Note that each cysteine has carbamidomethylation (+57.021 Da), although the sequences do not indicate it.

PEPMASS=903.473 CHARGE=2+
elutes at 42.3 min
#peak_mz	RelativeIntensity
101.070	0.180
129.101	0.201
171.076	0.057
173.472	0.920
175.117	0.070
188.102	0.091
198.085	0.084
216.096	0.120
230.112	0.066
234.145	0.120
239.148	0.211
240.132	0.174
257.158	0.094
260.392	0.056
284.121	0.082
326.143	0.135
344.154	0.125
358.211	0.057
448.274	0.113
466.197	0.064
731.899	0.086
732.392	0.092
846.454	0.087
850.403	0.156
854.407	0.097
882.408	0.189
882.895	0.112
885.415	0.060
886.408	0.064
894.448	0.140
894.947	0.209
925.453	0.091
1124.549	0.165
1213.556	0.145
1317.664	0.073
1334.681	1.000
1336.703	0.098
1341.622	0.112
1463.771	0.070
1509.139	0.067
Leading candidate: NTQKPLAQAYQDTLSK (0.99)
Modified residues: none
Bonds covered: 9 of 15
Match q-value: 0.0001
Peak annotations: y12 at 1334.681; precursor-NH3^2 at 894.947; y1-H2O at 129.101; immonium Q at 101.070; y10 at 1124.549; precursor-H2O^2 at 894.448; b3-H2O at 326.143; b3 at 344.154; y2 at 234.145; b2 at 216.096; y4 at 448.274; b12-NH3 at 1341.622; y7 at 854.407; internal QK at 257.158; y8 at 925.453; a2 at 188.102; y15^2 at 846.454; y13^2 at 731.899; b2-H2O at 198.085; y12-NH3 at 1317.664; internal TQ at 230.112

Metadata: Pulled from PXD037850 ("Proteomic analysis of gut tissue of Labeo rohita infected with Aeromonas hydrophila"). The sample is from Labeo rohita. Recorded for this sample: material: intestine tissue; treatment: vehicle (PBS injection); time: 48 hours post infection. The protein sample was treated with trypsin for digestion. Note that the data were acquired on Orbitrap Fusion with HCD fragmentation.